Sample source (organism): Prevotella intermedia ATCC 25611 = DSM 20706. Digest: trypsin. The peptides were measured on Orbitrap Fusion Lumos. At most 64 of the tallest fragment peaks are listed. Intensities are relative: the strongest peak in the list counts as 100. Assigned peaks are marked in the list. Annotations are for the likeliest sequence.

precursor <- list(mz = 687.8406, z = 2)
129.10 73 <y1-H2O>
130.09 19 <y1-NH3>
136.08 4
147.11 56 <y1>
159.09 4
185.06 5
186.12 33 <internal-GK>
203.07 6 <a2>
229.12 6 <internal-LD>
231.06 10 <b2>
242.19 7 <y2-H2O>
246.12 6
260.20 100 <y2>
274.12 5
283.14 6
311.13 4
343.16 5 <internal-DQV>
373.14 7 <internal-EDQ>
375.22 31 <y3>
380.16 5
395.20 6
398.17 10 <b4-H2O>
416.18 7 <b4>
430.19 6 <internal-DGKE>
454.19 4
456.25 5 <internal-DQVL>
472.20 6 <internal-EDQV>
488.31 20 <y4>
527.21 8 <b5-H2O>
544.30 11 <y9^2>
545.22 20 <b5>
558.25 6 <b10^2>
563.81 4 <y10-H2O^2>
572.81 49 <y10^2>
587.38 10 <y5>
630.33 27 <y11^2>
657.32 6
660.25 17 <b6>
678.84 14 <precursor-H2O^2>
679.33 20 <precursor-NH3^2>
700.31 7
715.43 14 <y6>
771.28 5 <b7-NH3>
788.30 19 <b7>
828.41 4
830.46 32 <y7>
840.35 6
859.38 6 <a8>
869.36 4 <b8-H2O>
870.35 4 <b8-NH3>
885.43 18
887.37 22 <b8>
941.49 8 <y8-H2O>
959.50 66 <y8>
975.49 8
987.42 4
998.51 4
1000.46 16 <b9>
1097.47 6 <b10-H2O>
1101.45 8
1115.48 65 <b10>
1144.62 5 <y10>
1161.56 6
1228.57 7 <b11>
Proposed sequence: DDGKEDQVLDIK
Confidence in the match: high
Elemental formula: C57H95N15O24
Monoisotopic mass: 1373.6674 Da
Precursor error: -0.6 ppm
Explained intensity: 88%
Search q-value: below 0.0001
Observed mass: 1373.667 Da
Order not shown by the fragments: none